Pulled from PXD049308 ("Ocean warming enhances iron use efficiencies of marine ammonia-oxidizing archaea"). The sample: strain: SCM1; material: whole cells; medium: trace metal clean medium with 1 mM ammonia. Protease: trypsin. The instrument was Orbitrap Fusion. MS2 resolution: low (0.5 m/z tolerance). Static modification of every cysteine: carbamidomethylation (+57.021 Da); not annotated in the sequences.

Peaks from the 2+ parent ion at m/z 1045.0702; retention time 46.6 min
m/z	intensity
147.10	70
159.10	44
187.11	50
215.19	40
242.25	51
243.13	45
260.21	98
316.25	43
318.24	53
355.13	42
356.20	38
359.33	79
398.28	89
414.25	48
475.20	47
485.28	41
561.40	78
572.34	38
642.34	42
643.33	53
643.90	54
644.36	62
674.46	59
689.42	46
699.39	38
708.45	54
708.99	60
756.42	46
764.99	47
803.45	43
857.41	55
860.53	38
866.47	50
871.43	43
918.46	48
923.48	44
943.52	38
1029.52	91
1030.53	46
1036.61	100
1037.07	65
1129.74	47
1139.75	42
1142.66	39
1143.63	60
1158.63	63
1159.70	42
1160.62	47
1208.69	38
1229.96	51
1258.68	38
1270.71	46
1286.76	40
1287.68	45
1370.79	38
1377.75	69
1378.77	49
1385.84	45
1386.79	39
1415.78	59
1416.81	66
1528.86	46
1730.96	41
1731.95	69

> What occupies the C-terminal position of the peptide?
Lysine (K)

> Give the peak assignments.
mz,ion
147.10,y1 +K
260.21,y2 +L
359.33,y3 +V
561.40,y5 +SD
674.46,y6 +L
803.45,y7 +E
398.28,b4
642.34,b6 +PF
1158.63,b11
1286.76,b12 +Q
1415.78,b13 +E
1528.86,b14 +L
1730.96,b16 +SD
242.25,b3 or y2-H2O
1159.70,b11 iso1
1416.81,b13 iso1

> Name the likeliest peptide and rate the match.
GALRPFTTTVNQELSDVLK, 99%